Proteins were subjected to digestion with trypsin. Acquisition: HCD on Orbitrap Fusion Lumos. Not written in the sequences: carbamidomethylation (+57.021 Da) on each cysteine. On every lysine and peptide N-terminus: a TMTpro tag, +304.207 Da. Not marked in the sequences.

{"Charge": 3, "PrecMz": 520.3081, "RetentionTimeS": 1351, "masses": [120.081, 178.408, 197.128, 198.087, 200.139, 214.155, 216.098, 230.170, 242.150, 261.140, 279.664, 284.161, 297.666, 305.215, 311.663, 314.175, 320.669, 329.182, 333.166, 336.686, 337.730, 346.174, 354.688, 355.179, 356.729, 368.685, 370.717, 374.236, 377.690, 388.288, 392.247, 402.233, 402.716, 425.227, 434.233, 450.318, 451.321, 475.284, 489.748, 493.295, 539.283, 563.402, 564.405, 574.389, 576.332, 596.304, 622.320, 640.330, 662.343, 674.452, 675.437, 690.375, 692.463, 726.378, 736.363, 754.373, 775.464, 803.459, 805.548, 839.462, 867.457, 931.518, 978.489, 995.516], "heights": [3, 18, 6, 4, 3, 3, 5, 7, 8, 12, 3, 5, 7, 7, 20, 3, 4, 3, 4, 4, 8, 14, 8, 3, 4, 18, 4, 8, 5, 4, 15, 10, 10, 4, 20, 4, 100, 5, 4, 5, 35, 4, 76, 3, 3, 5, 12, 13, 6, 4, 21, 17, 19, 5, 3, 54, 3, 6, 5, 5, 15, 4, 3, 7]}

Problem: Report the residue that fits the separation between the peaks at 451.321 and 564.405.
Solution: The gap amounts to 113.084; the matching residue is leucine or isoleucine (L/I) at residue mass 113.084.

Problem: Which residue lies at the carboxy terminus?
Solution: Residue: lysine (K).

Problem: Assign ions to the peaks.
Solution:
TN-H2O internal	198.087
LQ-CO internal	214.155
TN internal	216.098
LQ internal	242.150
tag ion	305.215
TNL internal	329.182
b1	392.247
y1	451.321
b2-CH4SO	475.284
b2	539.283
y2	564.405
b3-CH4SO	576.332
b3-H2O	622.320
b3	640.330
y3-H2O	674.452
y3-NH3	675.437
b4-CH4SO	690.375
y3	692.463
a4	726.378
b4-H2O	736.363
b4	754.373
b5-CH4SO	803.459
y4	805.548
a5	839.462
b5	867.457
b6-CH4SO	931.518
b6-NH3	978.489
b6	995.516

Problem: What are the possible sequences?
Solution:
* SM[Oxidation]TNLQIK (confidence 0.99)

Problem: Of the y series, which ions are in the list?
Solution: y1, y2, y3 and y4.

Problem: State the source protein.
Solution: ATP-dependent RNA helicase DDX19A (DDX19A, Q9NUU7), residues 19 to 26.

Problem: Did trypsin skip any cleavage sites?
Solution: Missed cleavages: none.